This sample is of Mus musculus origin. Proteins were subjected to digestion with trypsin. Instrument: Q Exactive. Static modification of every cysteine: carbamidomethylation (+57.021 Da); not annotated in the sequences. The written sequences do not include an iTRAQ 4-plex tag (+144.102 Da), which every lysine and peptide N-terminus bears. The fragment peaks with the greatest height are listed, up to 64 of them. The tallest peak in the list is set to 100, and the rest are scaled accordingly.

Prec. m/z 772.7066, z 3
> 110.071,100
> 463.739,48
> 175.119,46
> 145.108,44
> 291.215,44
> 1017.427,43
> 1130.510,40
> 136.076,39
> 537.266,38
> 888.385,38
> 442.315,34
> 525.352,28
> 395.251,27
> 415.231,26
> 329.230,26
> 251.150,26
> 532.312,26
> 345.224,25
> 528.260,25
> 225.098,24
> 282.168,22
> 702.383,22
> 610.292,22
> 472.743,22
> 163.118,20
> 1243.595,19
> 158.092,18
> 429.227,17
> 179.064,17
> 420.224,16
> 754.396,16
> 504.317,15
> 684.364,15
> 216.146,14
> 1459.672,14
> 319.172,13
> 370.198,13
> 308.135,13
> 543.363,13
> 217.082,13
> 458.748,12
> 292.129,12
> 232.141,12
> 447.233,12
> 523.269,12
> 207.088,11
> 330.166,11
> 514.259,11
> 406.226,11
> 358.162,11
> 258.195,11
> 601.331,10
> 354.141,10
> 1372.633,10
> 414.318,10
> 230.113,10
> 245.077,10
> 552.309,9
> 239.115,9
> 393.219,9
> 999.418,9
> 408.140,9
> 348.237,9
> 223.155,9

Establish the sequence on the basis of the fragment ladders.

For precursor m/z 772.7066 and charge 3+: neutral mass 2315.098 Da.

The y-ion series, read from the C-terminus, with a start of 19.018 (water plus a proton):
y1 175.119: +156.101 = R
y2 232.141: +57.022 = G
y3 319.172: +87.031 = S
y4 447.233: +128.061 = Q
y5 610.292: +163.059 = Y
y7 888.385: +278.093 = possibly D + Y, or F + M, or M + M(+15.99) (order not shown)
y8 1017.427: +129.042 = E
y9 1130.510: +113.083 = L/I
y10 1243.595: +113.085 = L/I
y11 1372.633: +129.038 = E
y12 1459.672: +87.039 = S
MH+ exceeds the last y ion by 856.43, corresponding to a gap that this step does not resolve

b series, read from the N-terminus, starting from a proton (1.007):
b1 282.168: +281.161 = H with the terminal +144.10
b2 395.251: +113.083 = L/I
b3 532.312: +137.061 = H

Given the precursor mass, the b ion at 532.312 and the y ion at 1459.672 break bonds that are 325.13 apart: a gap that this step does not resolve

What the steps support is HLH<325.13>SELLE<278.093>YQSGR; they leave the rest open. Read L as L or I.

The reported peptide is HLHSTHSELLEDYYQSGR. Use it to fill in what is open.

325.13 = STH (calculated 325.139)
278.093 = DY (calculated 278.090)
Peptide mass: 2315.105 Da (calculated).

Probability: 0.99
Interpreted peaks: y1 = 175.119, y2 = 232.141, y3 = 319.172, y4 = 447.233, y5 = 610.292, y7 = 888.385, y8 = 1017.427, y9 = 1130.510, y10 = 1243.595, y11 = 1372.633, y12 = 1459.672, b1 = 282.168, b2 = 395.251, b3 = 532.312, b6²⁺ = 429.227, b7²⁺ = 472.743, b8²⁺ = 537.266, y1-NH3 = 158.092, y8-H2O = 999.418, b4-H2O = 601.331, b5-H2O = 702.383, b6-H2O²⁺ = 420.224, b7-H2O²⁺ = 463.739, b8-H2O²⁺ = 528.260, a3 = 504.317, int HS-H2O = 207.088, int SE = 217.082, int LH-CO = 223.155, int HS = 225.098, int TH = 239.115, int ED = 245.077, int LH = 251.150, int YQ = 292.129, int SEL = 330.166, int HSE = 354.141, int LED = 358.162, int EDY = 408.140, Imm-H = 110.071, Imm-Y = 136.076, tag ion = 145.108